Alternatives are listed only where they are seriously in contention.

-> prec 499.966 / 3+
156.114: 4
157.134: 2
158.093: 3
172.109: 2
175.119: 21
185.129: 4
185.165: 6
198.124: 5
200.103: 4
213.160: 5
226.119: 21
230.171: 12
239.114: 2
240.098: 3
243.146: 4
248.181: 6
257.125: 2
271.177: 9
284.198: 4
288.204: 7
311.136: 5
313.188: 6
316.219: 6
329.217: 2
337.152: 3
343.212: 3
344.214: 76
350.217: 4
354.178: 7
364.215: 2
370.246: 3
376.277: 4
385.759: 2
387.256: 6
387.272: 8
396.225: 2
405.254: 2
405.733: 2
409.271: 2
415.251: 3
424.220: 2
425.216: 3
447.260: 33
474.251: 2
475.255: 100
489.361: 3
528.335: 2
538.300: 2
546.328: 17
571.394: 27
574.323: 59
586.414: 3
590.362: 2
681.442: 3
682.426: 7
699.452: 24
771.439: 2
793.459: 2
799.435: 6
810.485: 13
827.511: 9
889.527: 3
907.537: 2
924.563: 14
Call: [TMT6plex]-NMVPQQALVIR
Estimated confidence: 0.99
Mods: a TMT 6/10/11-plex tag on the N-terminus
Bonds covered: 9 of 10
Precursor neutral mass: 1496.876 Da
Stretches of unproven order: A7-L8
Fragment matches:
156.114: 4 unknown
157.134: 2 internal AL-CO
158.093: 3 y_1-NH3
172.109: 2 internal QA-CO
175.119: 21 y_1
185.129: 4 internal AL
185.165: 6 internal LV-CO
198.124: 5 internal PQ-CO
200.103: 4 internal QA
213.160: 5 internal LV
226.119: 21 internal PQ
230.171: 12 tag ion
239.114: 2 unknown
240.098: 3 unknown
243.146: 4 unknown
248.181: 6 unknown
257.125: 2 internal QQ
271.177: 9 y_2-NH3
284.198: 4 internal ALV
288.204: 7 y_2
311.136: 5 unknown
313.188: 6 internal QAL
316.219: 6 a_1
329.217: 2 unknown
337.152: 3 unknown
343.212: 3 unknown
344.214: 76 b_1
350.217: 4 unknown
354.178: 7 internal PQQ
364.215: 2 unknown
370.246: 3 y_3-NH3
376.277: 4 unknown
385.759: 2 unknown
387.256: 6 unknown
387.272: 8 y_3
396.225: 2 unknown
405.254: 2 unknown
405.733: 2 unknown
409.271: 2 unknown
415.251: 3 unknown
424.220: 2 unknown
425.216: 3 internal PQQA
447.260: 33 a_2
474.251: 2 unknown
475.255: 100 b_2
489.361: 3 unknown
528.335: 2 unknown
538.300: 2 internal PQQAL
546.328: 17 a_3
571.394: 27 y_5
574.323: 59 b_3
586.414: 3 unknown
590.362: 2 unknown
681.442: 3 unknown
682.426: 7 y_6-NH3
699.452: 24 y_6
771.439: 2 a_5
793.459: 2 unknown
799.435: 6 b_5
810.485: 13 y_7-NH3
827.511: 9 y_7
889.527: 3 unknown
907.537: 2 y_8-NH3
924.563: 14 y_8

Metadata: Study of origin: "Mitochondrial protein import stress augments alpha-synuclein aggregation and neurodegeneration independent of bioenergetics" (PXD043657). organism=Mus musculus. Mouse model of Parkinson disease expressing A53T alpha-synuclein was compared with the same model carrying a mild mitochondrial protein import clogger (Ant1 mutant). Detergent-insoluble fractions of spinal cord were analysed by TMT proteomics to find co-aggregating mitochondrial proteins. Recorded for this sample: material: spinal cord, Triton X-100 insoluble fraction; extract: 0.5% Triton X-100 insoluble fraction. The proteins were cleaved with trypsin. Spectrometer: Orbitrap Fusion Lumos.